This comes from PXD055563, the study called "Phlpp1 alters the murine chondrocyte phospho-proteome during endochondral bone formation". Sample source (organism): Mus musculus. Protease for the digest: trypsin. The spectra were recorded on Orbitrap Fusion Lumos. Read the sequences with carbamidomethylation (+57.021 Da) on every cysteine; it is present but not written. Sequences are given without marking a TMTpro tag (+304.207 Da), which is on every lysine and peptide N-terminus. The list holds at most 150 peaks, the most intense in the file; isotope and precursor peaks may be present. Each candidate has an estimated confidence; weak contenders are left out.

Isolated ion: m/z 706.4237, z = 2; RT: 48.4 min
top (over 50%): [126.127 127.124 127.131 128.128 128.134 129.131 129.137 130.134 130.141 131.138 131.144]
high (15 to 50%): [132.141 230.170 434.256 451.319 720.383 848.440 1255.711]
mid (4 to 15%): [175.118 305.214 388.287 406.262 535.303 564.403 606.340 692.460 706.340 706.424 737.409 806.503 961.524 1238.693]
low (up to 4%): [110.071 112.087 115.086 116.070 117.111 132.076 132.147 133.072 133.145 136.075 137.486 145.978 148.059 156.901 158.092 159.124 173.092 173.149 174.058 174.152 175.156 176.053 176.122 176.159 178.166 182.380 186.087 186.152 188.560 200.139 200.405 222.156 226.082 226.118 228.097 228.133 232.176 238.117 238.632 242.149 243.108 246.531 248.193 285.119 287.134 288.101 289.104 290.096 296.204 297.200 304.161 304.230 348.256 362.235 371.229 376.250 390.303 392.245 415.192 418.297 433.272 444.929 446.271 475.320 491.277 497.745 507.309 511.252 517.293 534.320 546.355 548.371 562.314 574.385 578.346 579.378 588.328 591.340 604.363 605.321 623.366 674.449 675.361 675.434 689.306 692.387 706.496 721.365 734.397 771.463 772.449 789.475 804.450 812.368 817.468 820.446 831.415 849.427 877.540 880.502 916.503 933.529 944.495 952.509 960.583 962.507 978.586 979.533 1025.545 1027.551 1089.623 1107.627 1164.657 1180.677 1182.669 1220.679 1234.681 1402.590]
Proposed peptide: ETANQLK
Reliability: 0.99
Also possible: -
Modified residues: only the fixed ones
Theoretical neutral mass: 1410.8328 Da
Mass error: +0.1 ppm
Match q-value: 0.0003
Order not shown by the fragments: none
Annotation: y1 = 451.319, y2 = 564.403, y3 = 692.460, y4 = 806.503, y5 = 877.540, y6 = 978.586, b1 = 434.256, b2 = 535.303, b3 = 606.340, b4 = 720.383, b5 = 848.440, b6 = 961.524, y3-H2O = 674.449, y3-NH3 = 675.434, y4-NH3 = 789.475, y6-H2O = 960.583, b2-H2O = 517.293, b3-H2O = 588.328, b5-NH3 = 831.415, b6-NH3 = 944.495, a1 = 406.262, a2 = 507.309, a3 = 578.346, a4 = 692.387, a5 = 820.446, a6 = 933.529, p 2+ = 706.424, AN-CO internal = 158.092, TA internal = 173.092, AN internal = 186.087, QL internal = 242.149, NQ internal = 243.108, TAN internal = 287.134, TANQ internal = 415.192, cleaved tag = 305.214, reporter = 126.127, reporter = 127.124, reporter = 127.131, reporter = 128.128, reporter = 128.134, reporter = 129.131, reporter = 129.137, reporter = 130.134, reporter = 130.141, reporter = 131.138, reporter = 131.144, reporter = 132.141, reporter = 132.147, reporter = 133.145